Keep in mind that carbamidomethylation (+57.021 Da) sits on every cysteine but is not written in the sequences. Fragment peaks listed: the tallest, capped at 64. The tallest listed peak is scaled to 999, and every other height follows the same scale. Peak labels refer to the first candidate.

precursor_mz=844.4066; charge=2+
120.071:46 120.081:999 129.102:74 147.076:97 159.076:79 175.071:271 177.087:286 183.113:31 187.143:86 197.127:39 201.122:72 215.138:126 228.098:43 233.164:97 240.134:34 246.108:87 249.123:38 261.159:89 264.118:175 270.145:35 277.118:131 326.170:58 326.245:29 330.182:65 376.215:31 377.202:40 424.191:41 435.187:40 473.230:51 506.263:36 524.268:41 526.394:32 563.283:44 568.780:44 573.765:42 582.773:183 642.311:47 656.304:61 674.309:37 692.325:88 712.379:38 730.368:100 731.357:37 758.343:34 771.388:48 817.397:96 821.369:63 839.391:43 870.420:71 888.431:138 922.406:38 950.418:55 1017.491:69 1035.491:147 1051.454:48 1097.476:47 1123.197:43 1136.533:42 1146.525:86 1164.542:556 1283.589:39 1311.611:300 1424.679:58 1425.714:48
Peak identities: 120.081 -> immonium F, 147.076 -> internal SS-CO, 159.076 -> y2-H2O, 175.071 -> internal SS, 177.087 -> y2, 183.113 -> internal LS-H2O, 187.143 -> a2, 197.127 -> b2-H2O, 201.122 -> internal LS, 215.138 -> b2, 233.164 -> internal FL-CO, 246.108 -> y3-H2O, 249.123 -> internal FE-CO, 261.159 -> internal FL, 264.118 -> y3, 277.118 -> internal FE, 326.170 -> b3-H2O, 377.202 -> y4, 435.187 -> internal ESAF, 473.230 -> b4, 506.263 -> y5-H2O, 524.268 -> y5, 573.765 -> b10-H2O++, 582.773 -> b10++, 656.304 -> b11++, 730.368 -> b6, 817.397 -> b7, 870.420 -> b8-H2O, 888.431 -> b8, 1017.491 -> b9-H2O, 1035.491 -> b9, 1146.525 -> b10-H2O, 1164.542 -> b10, 1311.611 -> b11, 1424.679 -> b12
Interpretation: LTEEKESAFEFLSSA
Confidence in the match: almost certain, 99%
Lower-ranked matches: none
Chemical formula: C75H114N16O28
Error: -0.1 ppm
Bond coverage: 10 of 14
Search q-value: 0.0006
From protein: Malate dehydrogenase, cytoplasmic (MDH1, P40925)
Position in protein: 320-334
Precursor neutral mass: 1686.799 Da
Order not shown by the fragments: L1-T2, K5-E6, S14-A15

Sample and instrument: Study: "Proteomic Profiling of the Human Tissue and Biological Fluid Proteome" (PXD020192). The sample was prepared from Homo sapiens. Recorded for this sample: material: medulla oblongata; clinical group: normal. Digestion protease: trypsin. Spectra were recorded on Q Exactive HF using HCD fragmentation.